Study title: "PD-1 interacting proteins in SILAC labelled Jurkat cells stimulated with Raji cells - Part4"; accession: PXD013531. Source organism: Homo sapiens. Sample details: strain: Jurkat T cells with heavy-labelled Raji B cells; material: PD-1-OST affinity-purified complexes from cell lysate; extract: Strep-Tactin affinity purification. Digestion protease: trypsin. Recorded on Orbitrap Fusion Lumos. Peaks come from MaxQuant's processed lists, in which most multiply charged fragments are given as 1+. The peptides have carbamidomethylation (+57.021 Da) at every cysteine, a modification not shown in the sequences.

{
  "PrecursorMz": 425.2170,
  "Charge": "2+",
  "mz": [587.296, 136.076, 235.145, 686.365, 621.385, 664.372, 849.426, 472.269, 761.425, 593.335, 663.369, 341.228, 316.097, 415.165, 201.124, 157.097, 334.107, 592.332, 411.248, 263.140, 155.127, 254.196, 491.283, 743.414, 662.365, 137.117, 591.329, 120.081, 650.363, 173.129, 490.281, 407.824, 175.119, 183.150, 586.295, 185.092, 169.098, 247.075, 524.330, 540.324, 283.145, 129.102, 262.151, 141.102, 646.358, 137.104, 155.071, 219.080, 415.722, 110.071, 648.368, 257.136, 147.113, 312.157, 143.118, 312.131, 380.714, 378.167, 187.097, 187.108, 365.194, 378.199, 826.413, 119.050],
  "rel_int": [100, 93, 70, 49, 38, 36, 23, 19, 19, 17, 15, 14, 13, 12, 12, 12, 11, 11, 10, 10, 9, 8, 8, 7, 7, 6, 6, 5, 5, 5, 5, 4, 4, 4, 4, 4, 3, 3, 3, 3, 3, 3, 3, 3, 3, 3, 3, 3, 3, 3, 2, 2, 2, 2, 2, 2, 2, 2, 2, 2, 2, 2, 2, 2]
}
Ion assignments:
136.076: imm(Y)
137.117: y1-H2O
155.127: y1
169.098: int(SV-H2O)
187.108: int(SV)
219.080: int(MS)
235.145: a2
247.075: int(DM)
254.196: y2
263.140: b2
316.097: int(DMS-H2O)
334.107: int(DMS)
341.228: y3
378.167: b3
472.269: y4
587.296: y5
686.365: y6
849.426: precursor
Putative IDs:
1. YVDMSVK(+8.01) 99%
Chemical formula: C31[13C]6H60N6[15N]2O12S; Share of listed intensity explained: 59%; Protein: ATP synthase peripheral stalk subunit OSCP, mitochondrial (ATP5PO, P48047); Position in protein: 193-199; Residues the ladder does not order: none